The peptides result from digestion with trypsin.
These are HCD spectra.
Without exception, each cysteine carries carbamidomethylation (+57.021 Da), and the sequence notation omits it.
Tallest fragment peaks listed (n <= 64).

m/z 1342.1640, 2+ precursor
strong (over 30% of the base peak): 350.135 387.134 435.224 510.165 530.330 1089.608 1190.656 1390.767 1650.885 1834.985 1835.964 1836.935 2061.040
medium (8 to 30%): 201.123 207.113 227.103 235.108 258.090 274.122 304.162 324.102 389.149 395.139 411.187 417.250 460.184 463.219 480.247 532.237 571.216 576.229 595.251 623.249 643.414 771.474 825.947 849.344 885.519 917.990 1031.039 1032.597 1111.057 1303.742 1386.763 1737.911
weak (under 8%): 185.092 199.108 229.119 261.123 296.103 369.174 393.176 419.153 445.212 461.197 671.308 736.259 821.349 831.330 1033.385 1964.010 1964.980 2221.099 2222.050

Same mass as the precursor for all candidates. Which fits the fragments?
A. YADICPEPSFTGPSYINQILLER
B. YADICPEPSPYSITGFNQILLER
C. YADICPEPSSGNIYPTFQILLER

Result: B, YADICPEPSPYSITGFNQILLER. A count of matched b and y ions gives 21 for A, 25 for B and 20 for C.

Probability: 99%
What each peak is: internal PS = 185.092, internal PE-CO = 199.108, internal SI = 201.123, a2 = 207.113, internal PE = 227.103, internal DI = 229.119, b2 = 235.108, internal CP = 258.090, internal PY = 261.123, internal IC = 274.122, y2 = 304.162, b3 = 350.135, internal CPE = 387.134, internal DIC = 389.149, internal PEPS = 411.187, y3 = 417.250, a4 = 435.224, b4-H2O = 445.212, internal ADIC = 460.184, b4 = 463.219, y4 = 530.330, internal PSPYS = 532.237, a5 = 595.251, b5 = 623.249, y5 = 643.414, internal PEPSPY = 671.308, y6 = 771.474, a7 = 821.349, y14++ = 825.947, b7-H2O = 831.330, b7 = 849.344, y7 = 885.519, y16++ = 917.990, y18++ = 1031.039, y8 = 1032.597, y9 = 1089.608, y19++ = 1111.057, y10 = 1190.656, y11 = 1303.742, y12 = 1390.767, y14 = 1650.885, y15 = 1737.911, y16 = 1834.985, y17 = 1964.010, y19 = 2221.099